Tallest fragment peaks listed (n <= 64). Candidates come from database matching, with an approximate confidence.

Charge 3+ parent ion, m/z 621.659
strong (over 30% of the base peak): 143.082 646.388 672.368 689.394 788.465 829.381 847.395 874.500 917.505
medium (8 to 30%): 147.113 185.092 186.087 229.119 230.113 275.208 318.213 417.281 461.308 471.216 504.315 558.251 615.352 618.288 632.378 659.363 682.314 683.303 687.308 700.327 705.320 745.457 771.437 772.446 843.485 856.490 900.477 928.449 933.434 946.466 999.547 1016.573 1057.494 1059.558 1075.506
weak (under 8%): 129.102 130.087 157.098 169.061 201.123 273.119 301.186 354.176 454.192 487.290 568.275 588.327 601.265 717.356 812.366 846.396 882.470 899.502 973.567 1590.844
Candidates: none found
Observed mass: 1861.955 Da

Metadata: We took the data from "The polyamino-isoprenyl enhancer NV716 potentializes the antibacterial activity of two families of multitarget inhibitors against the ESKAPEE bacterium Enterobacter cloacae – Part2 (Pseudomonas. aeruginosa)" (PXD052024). Organism: Pseudomonas aeruginosa BWHPSA046. The sample: strain: PAO1; material: total cell lysate; extract: streptavidin enrichment of desthiobiotin-clicked proteins. Proteins were proteolysed with trypsin. MS/MS acquired on Q Exactive Plus. Charge deconvolution was applied to those fragments whose charge was readable.